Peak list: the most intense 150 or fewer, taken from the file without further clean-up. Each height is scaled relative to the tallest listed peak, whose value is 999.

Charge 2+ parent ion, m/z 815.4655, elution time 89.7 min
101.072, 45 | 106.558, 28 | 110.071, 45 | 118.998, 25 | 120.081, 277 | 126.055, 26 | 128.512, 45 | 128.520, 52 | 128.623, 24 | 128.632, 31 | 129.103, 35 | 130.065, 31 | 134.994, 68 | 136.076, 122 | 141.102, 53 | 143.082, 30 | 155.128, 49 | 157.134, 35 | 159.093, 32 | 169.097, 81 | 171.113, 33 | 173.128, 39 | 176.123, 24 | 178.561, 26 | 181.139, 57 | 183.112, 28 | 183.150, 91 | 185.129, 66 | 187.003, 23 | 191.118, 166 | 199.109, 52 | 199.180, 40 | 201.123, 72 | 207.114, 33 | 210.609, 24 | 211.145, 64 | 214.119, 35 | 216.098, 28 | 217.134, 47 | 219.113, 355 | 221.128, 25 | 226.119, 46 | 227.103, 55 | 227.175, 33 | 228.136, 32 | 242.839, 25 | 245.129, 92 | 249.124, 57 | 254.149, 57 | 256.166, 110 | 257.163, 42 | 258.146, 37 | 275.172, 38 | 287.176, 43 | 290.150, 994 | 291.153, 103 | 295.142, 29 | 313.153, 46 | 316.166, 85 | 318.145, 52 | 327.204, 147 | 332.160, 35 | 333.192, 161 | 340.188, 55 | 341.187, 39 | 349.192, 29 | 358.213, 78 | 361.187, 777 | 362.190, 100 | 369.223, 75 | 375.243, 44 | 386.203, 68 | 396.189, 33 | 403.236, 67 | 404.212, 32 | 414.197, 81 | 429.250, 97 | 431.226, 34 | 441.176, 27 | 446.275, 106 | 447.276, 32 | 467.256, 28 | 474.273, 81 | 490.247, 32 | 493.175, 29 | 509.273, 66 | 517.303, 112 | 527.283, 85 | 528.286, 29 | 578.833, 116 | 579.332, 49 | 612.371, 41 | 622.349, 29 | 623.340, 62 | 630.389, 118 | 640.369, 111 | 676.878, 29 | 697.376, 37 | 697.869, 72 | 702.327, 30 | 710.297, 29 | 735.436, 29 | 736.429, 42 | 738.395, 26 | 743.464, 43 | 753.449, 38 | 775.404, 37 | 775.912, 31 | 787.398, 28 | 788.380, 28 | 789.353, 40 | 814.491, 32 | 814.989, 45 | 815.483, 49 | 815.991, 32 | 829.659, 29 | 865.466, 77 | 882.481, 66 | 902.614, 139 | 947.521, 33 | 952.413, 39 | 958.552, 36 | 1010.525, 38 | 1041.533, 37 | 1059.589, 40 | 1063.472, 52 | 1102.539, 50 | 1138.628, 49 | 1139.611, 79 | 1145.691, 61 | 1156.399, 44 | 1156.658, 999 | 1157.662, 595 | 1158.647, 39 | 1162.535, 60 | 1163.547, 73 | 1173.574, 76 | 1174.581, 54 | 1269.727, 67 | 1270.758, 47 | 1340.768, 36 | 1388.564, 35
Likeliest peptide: AFAAIPTNTLLLEQK (prob. 99%)
Formula: C75H124N18O22
Monoisotopic mass: 1628.9138 Da
Explained intensity: 61%
Bonds covered: 11 of 14
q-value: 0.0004
Protein's organism: Homo sapiens
Order not shown by the fragments: A1-F2, N8-T9, Q14-K15
Annotated peaks: 101.072 Imm-Q, 120.081 Imm-F, 129.103 y1-18, 143.082 internal-AA, 157.134 internal-AI-28, 171.113 internal-PT-28, 183.150 internal-IP-28, 185.129 internal-AI, 191.118 a2, 199.109 internal-PT, 199.180 internal-LL-28, 211.145 internal-IP, 216.098 internal-TN, 219.113 b2, 227.175 internal-LL, 256.166 internal-AAI, 257.163 y2-18, 258.146 y2-17, 275.172 y2, 290.150 b3, 291.153 b3+i, 295.142 internal-PTN-18, 313.153 internal-PTN, 333.192 a4, 361.187 b4, 362.190 b4+i, 386.203 y3-18, 403.236 internal-FAAI, 404.212 y3, 414.197 internal-PTNT, 446.275 a5, 447.276 a5+i, 474.273 b5, 517.303 y4, 527.283 internal-PTNTL, 528.286 internal-PTNTL+i, 578.833 y10^2, 579.332 y10^2+i, 612.371 y5-18, 630.389 y5, 640.369 internal-PTNTLL, 743.464 y6, 958.552 y8, 1059.589 y9, 1138.628 y10-18, 1139.611 y10-17, 1156.658 y10, 1157.662 y10+i, 1269.727 y11, 1340.768 y12

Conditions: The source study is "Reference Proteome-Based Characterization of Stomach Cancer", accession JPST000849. The analysed material came from Homo sapiens. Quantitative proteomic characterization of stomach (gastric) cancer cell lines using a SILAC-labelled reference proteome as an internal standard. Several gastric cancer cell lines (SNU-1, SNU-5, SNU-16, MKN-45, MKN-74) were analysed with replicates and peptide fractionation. The sample: strain: SNU-1; material: cells; health: stomach cancer; fraction: fraction 7. The proteins had been digested by trypsin. Data were collected with HCD fragmentation on Q Exactive.